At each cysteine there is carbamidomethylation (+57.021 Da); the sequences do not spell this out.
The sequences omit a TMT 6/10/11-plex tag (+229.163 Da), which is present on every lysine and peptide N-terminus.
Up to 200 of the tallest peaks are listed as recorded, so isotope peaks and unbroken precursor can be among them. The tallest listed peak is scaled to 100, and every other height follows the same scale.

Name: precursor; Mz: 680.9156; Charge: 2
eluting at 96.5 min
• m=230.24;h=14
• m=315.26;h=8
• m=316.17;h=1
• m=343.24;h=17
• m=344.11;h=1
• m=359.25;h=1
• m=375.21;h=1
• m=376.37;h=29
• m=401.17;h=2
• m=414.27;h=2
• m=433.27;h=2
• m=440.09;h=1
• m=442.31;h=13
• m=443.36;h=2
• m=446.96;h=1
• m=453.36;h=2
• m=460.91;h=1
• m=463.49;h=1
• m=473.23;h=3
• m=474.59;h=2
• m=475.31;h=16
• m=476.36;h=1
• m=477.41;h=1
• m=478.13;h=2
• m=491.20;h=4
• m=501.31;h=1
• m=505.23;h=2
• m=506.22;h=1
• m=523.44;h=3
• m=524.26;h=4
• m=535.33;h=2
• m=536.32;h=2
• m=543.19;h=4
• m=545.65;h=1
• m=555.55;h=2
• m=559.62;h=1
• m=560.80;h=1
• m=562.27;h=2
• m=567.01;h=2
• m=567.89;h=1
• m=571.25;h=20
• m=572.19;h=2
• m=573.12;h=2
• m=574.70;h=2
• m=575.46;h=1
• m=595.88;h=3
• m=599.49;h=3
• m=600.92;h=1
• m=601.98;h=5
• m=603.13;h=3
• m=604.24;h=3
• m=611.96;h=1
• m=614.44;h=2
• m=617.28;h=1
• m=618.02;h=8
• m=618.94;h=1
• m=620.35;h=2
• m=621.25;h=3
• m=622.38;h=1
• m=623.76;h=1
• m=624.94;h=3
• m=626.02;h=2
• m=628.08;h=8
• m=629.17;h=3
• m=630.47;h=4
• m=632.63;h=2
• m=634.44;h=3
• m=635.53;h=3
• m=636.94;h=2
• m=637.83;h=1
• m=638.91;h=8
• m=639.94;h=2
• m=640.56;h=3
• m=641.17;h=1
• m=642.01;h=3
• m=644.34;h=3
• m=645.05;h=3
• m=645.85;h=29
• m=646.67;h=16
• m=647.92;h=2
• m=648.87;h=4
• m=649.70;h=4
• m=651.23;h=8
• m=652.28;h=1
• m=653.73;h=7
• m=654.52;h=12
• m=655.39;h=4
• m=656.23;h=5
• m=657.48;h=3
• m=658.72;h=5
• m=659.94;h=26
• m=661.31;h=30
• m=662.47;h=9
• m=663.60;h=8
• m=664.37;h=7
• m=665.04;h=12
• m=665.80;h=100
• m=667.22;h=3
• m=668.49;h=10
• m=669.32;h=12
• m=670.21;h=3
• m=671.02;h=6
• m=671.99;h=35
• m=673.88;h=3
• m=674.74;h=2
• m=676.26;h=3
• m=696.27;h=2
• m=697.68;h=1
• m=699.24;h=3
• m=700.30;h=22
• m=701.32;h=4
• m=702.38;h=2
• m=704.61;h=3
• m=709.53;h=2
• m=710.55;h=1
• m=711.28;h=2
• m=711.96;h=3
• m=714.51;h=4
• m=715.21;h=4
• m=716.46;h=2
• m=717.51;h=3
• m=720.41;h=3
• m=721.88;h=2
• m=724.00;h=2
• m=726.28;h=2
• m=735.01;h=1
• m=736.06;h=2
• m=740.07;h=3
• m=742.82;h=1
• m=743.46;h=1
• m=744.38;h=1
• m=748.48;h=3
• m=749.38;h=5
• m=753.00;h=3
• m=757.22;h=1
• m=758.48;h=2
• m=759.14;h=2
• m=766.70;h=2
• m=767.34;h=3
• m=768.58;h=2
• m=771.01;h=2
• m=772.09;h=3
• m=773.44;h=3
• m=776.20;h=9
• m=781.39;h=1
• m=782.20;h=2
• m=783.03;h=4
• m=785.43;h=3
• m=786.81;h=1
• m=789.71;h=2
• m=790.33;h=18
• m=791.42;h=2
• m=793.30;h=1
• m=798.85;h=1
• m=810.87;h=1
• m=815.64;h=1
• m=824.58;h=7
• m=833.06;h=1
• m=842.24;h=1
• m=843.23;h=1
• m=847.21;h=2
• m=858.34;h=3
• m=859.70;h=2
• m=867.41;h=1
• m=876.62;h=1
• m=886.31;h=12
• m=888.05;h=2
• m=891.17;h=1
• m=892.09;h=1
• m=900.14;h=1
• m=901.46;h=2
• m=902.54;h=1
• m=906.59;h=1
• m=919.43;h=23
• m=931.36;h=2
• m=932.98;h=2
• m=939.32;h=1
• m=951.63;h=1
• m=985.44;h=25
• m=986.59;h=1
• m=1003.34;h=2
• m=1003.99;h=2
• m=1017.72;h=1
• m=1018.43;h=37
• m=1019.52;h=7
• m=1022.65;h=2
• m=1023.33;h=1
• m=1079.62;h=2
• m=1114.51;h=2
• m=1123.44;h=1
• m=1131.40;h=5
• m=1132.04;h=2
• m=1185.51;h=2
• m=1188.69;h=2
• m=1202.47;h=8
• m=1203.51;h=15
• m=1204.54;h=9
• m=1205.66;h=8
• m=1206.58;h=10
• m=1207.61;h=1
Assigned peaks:
y1 +K: 376.37
y2 +V: 475.31
y3 +W: 661.31
y4 +E: 790.33
y5 +E: 919.43
y6 +V: 1018.43
b1 +I: 343.24
b2 +V: 442.31
b3 +E: 571.25
b4 +E: 700.30
b5 +W: 886.31
b6 +V: 985.44
y3-NH3: 644.34
y5-H2O: 901.46
a1: 315.26
a2: 414.27
a3: 543.19
precursor-H2O^2+: 671.99
b2 iso1: 443.36
y2 iso1: 476.36
b3 iso1: 572.19
y3 iso1: 662.47
b4 iso1: 701.32
y4 iso1: 791.42
y5-H2O iso1: 902.54
b6 iso1: 986.59
y6 iso1: 1019.52
Likeliest peptide: IVEEWVK
ID confidence: near certain, 99%
Other possibilities: none
PTMs: only the fixed ones | Formula: C59[13C]8H107N11[15N]2O16 | Theoretical neutral mass: 1359.8168 Da | Error: -0.1 ppm | Backbone bonds with an ion: 6 of 6 | Precursor neutral mass: 1359.817 Da

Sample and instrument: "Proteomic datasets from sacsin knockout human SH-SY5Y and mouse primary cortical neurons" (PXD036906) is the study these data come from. The sample was prepared from Mus musculus. Protein digestion was performed with trypsin. The fragmentation method was CID. Fragments were measured at unit resolution, so match them within 0.5 m/z.